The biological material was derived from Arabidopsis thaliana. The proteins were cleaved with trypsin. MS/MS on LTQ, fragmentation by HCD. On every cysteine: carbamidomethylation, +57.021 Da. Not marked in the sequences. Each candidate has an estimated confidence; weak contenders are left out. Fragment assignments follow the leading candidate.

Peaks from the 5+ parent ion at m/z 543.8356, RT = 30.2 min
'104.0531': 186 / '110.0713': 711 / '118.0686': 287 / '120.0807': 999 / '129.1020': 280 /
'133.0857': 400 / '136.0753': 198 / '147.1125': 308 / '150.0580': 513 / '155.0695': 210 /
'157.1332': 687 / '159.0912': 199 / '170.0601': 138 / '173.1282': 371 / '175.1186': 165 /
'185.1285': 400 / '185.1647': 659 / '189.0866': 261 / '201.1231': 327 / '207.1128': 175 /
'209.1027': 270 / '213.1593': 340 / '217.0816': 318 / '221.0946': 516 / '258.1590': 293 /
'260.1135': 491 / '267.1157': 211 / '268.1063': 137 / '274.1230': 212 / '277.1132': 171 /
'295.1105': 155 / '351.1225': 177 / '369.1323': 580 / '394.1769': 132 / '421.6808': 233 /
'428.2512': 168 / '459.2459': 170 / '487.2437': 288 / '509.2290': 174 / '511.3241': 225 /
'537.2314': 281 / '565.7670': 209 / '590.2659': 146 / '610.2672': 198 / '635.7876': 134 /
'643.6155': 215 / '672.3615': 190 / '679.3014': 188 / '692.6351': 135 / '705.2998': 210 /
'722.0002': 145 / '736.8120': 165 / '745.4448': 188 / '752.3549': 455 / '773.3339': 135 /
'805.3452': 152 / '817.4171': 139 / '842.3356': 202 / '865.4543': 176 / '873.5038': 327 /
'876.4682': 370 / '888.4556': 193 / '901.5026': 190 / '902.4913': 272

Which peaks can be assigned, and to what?
175.1186 (y1+), 590.2659 (y5+), 705.2998 (y6+), 421.6808 (y7++), 635.7876 (y11++), 679.3014 (y12++), 736.8120 (y13++), 805.3452 (y14++), 537.2314 (y14+++), 643.6155 (y17+++), 692.6351 (y18+++), 209.1027 (b2+), 369.1323 (b3+), 277.1132 (b5++), 207.1128 (y4-NH3++), 351.1225 (b3-H2O+), 268.1063 (b5-H2O++), 104.0531 (Imm-M), 110.0713 (Imm-H), 120.0807 (Imm-F)

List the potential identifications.
HACPSSFTFAHDSPSLMHDCASPR, probability 0.99

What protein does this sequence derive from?
Pathogenesis-related thaumatin superfamily protein (At2g28790, A0A1P8B068), residues 243 to 266 (not unique: other genes encoding it, 2).

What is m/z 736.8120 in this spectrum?
m/z 736.8120 is labelled y13++, which refers to the last 13 residues (DSPSLMHDCASPR), charge 2+.